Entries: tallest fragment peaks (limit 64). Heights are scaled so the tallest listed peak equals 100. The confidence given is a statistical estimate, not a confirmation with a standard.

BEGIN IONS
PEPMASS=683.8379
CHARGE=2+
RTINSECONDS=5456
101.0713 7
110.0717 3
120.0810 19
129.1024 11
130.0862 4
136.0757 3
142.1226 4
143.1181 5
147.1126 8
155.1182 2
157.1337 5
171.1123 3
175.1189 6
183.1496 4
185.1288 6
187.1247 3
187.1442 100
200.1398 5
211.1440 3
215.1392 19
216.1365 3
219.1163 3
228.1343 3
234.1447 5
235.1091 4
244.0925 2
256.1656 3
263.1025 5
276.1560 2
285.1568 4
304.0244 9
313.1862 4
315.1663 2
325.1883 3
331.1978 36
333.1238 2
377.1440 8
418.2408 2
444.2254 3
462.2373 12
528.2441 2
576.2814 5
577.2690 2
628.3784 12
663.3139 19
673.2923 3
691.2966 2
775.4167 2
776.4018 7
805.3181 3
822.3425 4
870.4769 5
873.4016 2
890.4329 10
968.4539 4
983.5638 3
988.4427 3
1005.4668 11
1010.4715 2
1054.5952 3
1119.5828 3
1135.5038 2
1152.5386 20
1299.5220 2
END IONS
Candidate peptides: {"TIFN(+0.98)NLSNMPSK": "95%", "TIFNN(+0.98)LSNMPSK": "5%"}
Modifications: deamidation on N4 | Error: +1.0 ppm | Matched intensity: 71% | Backbone bonds with an ion: 10 of 11 | Measured neutral mass: 1365.661 Da
Interpreted peaks for the first candidate:
mz,ion
120.0810,immonium F
129.1024,y1-H2O
130.0862,y1-NH3
147.1126,y1
187.1442,a2
200.1398,NL-CO internal
215.1392,b2
216.1365,y2-H2O
228.1343,NL internal
234.1447,y2
235.1091,FN(+0.98)-CO internal
263.1025,FN(+0.98) internal
313.1862,y3-H2O
315.1663,NLS internal
331.1978,y3
333.1238,SNM internal
377.1440,FN(+0.98)N internal
444.2254,y4-H2O
462.2373,y4
576.2814,y5
663.3139,y6
776.4018,y7
890.4329,y8
988.4427,y9-NH3
1005.4668,y9
1135.5038,y10-NH3
1152.5386,y10

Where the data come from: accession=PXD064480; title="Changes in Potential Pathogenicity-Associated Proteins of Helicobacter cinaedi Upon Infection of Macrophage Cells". The biological source of the sample is Helicobacter cinaedi CCUG 18818 = ATCC BAA-847. Experimental condition: strain: ATCC BAA-847. Protease used: trypsin. Acquired on Q Exactive HF.